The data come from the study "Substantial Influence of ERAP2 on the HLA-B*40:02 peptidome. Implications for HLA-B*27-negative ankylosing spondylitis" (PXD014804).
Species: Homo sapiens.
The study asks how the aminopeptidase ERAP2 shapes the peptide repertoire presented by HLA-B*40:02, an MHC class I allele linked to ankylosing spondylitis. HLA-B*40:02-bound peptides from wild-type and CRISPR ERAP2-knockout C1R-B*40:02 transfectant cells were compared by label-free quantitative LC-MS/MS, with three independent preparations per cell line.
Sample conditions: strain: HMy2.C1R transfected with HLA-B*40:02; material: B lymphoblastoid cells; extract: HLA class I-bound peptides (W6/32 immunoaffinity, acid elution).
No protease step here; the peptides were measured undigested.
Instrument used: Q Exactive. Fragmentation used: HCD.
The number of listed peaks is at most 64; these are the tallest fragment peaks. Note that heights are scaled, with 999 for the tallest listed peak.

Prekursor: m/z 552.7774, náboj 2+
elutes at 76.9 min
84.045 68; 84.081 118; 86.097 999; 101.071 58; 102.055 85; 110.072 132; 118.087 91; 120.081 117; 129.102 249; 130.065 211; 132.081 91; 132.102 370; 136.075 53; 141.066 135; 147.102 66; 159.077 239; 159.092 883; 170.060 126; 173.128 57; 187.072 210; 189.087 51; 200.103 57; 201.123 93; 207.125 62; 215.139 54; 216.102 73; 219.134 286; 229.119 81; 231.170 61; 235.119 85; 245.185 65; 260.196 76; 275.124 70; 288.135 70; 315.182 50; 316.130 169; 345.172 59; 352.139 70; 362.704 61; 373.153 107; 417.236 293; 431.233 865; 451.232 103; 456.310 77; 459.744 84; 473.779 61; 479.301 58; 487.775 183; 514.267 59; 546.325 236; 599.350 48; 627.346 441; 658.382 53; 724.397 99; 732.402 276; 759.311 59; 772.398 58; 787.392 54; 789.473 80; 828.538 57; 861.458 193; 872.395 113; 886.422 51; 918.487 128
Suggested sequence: GEWWKAQSL
Match probability: 99%
Calculated mass: 1103.5400 Da; Precursor mass error: +0.2 ppm; Explained intensity: 48%; Backbone bonds with an ion: 5 of 8; Organism: Homo sapiens; Neutral mass: 1103.540 Da; Order not shown by the fragments: G1-E2, K5-Q7
Annotated peaks: [(86.097, "imm L/I"), (159.092, "imm W"), (132.102, "y1"), (219.134, "y2"), (732.402, "y6"), (159.077, "a2"), (546.325, "y5"), (187.072, "b2"), (316.130, "int EW"), (918.487, "y7"), (84.081, "imm K-NH3"), (373.153, "b3"), (451.232, "y7-NH3++"), (201.123, "y2-H2O"), (102.055, "imm E"), (459.744, "y7++"), (288.135, "int EW-CO"), (84.045, "imm E-H2O"), (101.071, "imm Q"), (200.103, "int AQ"), (886.422, "b7"), (315.182, "int WK")]